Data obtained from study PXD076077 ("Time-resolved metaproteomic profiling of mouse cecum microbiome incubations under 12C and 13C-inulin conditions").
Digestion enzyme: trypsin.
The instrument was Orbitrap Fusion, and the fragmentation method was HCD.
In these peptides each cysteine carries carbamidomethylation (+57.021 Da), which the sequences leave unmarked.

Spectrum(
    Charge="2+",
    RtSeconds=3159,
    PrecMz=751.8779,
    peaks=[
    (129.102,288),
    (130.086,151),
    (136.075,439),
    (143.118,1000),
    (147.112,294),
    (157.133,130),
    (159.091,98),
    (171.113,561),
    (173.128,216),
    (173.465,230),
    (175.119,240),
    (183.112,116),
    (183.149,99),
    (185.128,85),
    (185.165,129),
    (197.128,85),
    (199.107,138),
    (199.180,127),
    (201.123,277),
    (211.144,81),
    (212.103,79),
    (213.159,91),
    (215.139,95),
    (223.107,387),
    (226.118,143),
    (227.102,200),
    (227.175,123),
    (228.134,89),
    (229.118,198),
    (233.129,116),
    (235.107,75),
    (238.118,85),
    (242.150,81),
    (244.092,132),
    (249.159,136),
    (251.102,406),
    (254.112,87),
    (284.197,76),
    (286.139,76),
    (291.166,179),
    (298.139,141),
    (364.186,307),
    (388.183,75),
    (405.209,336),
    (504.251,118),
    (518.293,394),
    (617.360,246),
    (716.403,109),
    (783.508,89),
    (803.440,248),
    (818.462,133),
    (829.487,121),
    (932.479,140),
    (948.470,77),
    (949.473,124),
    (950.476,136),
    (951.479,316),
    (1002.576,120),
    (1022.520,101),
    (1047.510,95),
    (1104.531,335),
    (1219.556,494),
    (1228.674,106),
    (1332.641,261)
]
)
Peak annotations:
147.112 → y(1) +K
291.166 → y(3) +GS
405.209 → y(4) +N
518.293 → y(5) +L
617.360 → y(6) +V
803.440 → y(7) +W
932.479 → y(8) +E
1047.510 → y(9) +D
1104.531 → y(10) +G
1219.556 → y(11) +D
1332.641 → y(12) +L
171.113 → b(2) +AV
284.197 → b(3) +L
129.102 → y(1)-H2O
130.086 → y(1)-NH3
388.183 → y(4)-NH3
143.118 → a(2)
185.165 → VL-CO internal
201.123 → LD-CO internal
213.159 → VL internal
228.134 → LN internal
229.118 → LD internal
286.139 → LDG internal
159.091 → immonium W
Peptide candidates: {"AVLDGDEWVLNGSK": "firm, 99%"}
Theoretical neutral mass: 1501.7413 Da; Share of listed intensity explained: 50%; Bonds covered: 11 of 13; Order not fixed by the main ion series: A1-V2, G12-S13